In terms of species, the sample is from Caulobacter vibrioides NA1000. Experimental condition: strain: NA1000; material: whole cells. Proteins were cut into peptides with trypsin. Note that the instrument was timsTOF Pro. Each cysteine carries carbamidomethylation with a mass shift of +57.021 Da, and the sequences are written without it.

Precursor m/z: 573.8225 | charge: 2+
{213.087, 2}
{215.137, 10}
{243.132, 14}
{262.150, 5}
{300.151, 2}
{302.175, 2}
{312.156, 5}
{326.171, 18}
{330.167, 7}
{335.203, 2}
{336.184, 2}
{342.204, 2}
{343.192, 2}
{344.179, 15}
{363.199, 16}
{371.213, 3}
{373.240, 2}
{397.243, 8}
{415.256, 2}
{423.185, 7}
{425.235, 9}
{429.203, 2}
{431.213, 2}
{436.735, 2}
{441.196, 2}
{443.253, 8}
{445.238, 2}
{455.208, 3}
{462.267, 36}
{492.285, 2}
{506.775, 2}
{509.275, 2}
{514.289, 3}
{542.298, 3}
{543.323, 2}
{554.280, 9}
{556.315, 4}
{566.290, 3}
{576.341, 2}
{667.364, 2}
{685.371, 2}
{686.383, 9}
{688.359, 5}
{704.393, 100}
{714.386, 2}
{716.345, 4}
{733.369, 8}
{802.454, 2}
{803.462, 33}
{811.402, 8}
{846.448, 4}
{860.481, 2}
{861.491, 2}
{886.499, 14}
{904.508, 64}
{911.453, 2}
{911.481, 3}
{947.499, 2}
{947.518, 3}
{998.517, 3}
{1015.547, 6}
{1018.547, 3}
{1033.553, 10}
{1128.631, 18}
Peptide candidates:
#1 LETVEIVTSR	firm, 99%
PTMs: none | Elemental formula: C49H87N13O18 | Calculated mass: 1145.6292 Da | Mass error: +1.1 ppm | Explained intensity: 75% | Bonds covered: 7 of 9 | Source protein: DUF192 domain-containing protein (CCNA_01452, A0A0H3C7Z0) | Protein's organism: Caulobacter vibrioides | Measured neutral mass: 1145.630 Da
Explained peaks: {"215.137": "a2", "243.132": "b2", "262.150": "y2", "312.156": "int ETV-H2O", "326.171": "b3-H2O", "330.167": "int ETV", "342.204": "int VEI", "344.179": "b3", "363.199": "y3", "415.256": "a4", "425.235": "b4-H2O", "443.253": "b4", "445.238": "y4-NH3", "462.267": "y4", "554.280": "b5-H2O", "667.364": "b6-H2O", "685.371": "b6", "686.383": "y6-H2O", "704.393": "y6", "803.462": "y7", "886.499": "y8-H2O", "904.508": "y8", "1015.547": "y9-H2O", "1033.553": "y9"}